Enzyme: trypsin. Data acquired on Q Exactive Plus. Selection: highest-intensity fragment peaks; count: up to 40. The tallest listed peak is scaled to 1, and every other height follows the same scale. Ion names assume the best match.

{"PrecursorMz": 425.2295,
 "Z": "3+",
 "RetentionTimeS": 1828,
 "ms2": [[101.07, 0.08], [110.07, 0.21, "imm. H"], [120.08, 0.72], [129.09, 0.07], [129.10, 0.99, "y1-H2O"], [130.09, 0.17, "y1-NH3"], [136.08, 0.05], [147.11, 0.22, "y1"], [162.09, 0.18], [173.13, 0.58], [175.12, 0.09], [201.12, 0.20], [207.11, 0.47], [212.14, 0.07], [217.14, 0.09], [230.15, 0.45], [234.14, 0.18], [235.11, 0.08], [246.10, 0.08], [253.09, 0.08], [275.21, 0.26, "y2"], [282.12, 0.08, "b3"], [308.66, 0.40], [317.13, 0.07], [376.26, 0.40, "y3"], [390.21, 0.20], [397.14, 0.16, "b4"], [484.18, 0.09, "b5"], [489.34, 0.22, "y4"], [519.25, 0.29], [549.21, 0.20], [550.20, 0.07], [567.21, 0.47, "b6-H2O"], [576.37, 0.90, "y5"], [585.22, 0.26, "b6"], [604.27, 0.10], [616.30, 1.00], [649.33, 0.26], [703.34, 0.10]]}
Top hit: GSHDSTISLTKK
How sure: 99%
Mods: none | Elemental formula: C53H92N16O20 | Theoretical neutral mass: 1272.6674 Da | Precursor mass error: -0.6 ppm | Share of listed intensity explained: 42% | Backbone bonds with an ion: 9 of 11 | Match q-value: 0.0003 | Precursor neutral mass: 1272.667 Da | Order taken from the database: G1-H3
Probable second peptide in the scan: FSPENTR, charge 2, m/z 425.71; its peaks: y1 at 175.12 | b2 at 235.11 | y3 at 390.21 | y4 at 519.25 | y5 at 616.30 | y6 at 703.34